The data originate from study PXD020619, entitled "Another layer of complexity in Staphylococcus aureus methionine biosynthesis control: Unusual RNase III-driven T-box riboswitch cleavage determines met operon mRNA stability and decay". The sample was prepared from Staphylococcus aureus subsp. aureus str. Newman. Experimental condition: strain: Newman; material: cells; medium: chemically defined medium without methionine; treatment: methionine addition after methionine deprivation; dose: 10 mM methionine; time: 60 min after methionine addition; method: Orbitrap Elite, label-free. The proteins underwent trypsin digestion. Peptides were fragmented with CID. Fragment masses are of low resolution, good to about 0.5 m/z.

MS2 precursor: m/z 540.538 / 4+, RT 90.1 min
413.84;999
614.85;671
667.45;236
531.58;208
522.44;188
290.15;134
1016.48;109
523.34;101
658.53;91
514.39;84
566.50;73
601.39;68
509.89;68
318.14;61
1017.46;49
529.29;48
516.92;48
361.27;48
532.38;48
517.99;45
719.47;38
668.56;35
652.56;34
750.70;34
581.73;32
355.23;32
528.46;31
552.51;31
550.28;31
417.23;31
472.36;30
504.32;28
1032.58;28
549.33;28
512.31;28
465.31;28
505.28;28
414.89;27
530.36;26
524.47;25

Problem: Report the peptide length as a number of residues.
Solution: 18 residues.

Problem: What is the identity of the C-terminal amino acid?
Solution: Arginine, i.e. R.

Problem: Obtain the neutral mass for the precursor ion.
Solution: M = (m/z − 1.00728) × 4 = 2158.123 Da.

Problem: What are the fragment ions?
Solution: 472.36 y_4, 601.39 y_5, 750.70 y_13²⁺, 614.85 y_16³⁺, 318.14 b_2, 417.23 b_3, 1032.58 b_8, 516.92 b_8²⁺, 566.50 b_9²⁺, 667.45 b_11²⁺, 658.53 b_11-H2O²⁺, 290.15 a_2, 413.84 y_7²⁺ or y_11-H2O³⁺, 514.39 b_4-H2O or b_13-H2O³⁺

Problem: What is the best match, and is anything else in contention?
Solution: (cam)-FIVDKENEVSDPKELIAR, probability 0.85

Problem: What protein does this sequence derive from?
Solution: Cell division protein FtsA (ftsA, P63764), residues 131 to 148.

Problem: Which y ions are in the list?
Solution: y4, y5, y13 and y16.

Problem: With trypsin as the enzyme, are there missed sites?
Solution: 2; cleavage was missed after K5 and K13.

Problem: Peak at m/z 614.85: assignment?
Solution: The peak at m/z 614.85 comes from y_16³⁺, that is, the last 16 residues (VDKENEVSDPKELIAR), charge 3+.